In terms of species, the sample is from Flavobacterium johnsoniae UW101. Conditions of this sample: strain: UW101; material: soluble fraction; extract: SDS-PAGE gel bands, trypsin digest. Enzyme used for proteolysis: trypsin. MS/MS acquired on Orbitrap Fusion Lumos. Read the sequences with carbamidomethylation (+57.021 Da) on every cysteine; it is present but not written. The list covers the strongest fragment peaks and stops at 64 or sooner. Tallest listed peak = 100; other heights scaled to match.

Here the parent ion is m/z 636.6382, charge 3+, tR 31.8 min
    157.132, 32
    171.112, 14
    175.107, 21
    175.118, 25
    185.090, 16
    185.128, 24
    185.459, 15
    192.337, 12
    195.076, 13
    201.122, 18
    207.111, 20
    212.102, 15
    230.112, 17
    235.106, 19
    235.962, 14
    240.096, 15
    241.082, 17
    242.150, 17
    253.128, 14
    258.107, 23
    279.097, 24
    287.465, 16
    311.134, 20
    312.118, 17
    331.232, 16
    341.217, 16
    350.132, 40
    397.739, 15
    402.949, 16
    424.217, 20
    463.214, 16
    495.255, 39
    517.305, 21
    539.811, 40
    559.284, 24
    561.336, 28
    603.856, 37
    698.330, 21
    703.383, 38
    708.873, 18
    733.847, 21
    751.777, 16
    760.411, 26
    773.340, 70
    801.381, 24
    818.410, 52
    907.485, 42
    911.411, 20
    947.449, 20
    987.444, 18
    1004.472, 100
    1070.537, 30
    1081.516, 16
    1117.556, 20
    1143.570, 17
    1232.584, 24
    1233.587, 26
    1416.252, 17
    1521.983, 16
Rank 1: QEALAYDLGEDWNQKK [near certain, 99%]
PTMs: none
Monoisotopic mass: 1906.9061 Da
Precursor mass error: -7.0 ppm
Intensity explained: 59%
Cleavages seen: 10 of 15
Precursor neutral mass: 1906.893 Da
Order not fixed by the main ion series: Q1-E2, A3-L4, N13-K16
Ion assignments: 157.132 [int. AL-CO], 171.112 [int. LG], 185.128 [int. AL], 207.111 [int. AY-CO], 230.112 [a2], 235.106 [int. AY], 240.096 [b2-H2O], 241.082 [b2-NH3], 258.107 [b2], 279.097 [int. YD], 311.134 [b3-H2O], 312.118 [b3-NH3], 350.132 [int. AYD], 424.217 [b4-H2O], 463.214 [int. LAYD], 495.255 [b5-H2O], 517.305 [y4], 559.284 [y9²⁺], 698.330 [y11²⁺], 703.383 [y5], 733.847 [y12²⁺], 773.340 [b7-H2O], 801.381 [y6-NH3], 818.410 [y6], 947.449 [y7], 987.444 [y8-NH3], 1004.472 [y8], 1117.556 [y9], 1232.584 [y10], 1233.587 [y10 isotope]